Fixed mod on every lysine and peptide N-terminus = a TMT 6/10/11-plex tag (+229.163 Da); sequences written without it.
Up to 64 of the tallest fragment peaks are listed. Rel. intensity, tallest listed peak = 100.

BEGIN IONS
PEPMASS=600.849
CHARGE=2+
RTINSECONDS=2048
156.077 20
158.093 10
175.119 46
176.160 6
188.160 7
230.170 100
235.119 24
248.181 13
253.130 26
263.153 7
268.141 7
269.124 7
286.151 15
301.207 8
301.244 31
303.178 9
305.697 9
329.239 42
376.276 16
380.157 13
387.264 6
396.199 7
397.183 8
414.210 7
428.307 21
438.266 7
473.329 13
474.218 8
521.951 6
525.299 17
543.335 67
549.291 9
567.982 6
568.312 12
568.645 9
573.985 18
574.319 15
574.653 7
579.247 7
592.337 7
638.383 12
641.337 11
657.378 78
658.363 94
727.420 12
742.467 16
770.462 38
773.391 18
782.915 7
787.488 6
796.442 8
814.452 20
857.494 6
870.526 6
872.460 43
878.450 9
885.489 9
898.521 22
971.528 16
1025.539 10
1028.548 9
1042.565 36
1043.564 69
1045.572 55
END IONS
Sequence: VVDNLQQR
Confidence in the match: 99%
Intensity explained: 53%
Backbone bonds with an ion: 7 of 7
What each peak is: 230.17 is whole tag | 658.36 is y5+ | 657.38 is b4+ | 543.34 is b3+ | 175.12 is y1+ | 872.46 is y7+ | 329.24 is b1+ | 770.46 is b5+ | 301.24 is a1+ | 898.52 is b6+ | 428.31 is b2+ | 773.39 is y6+ | 742.47 is a5+ | 286.15 is y2-NH3+ | 641.34 is y5-NH3+ | 158.09 is y1-NH3+ | 303.18 is y2+ | 414.21 is y3-NH3+ | 592.34 is precursor-NH3++ | 870.53 is a6+

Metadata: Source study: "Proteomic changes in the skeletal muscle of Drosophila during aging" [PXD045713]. The sample was sourced from Drosophila melanogaster. Conditions of this sample: run type: fraction series; strain: w1118; material: thorax (skeletal muscle), male; mixed conditions: age 1 week and 8 weeks; fraction: 15. Proteolytic enzyme: trypsin. MS/MS on Orbitrap Fusion, fragmentation by HCD.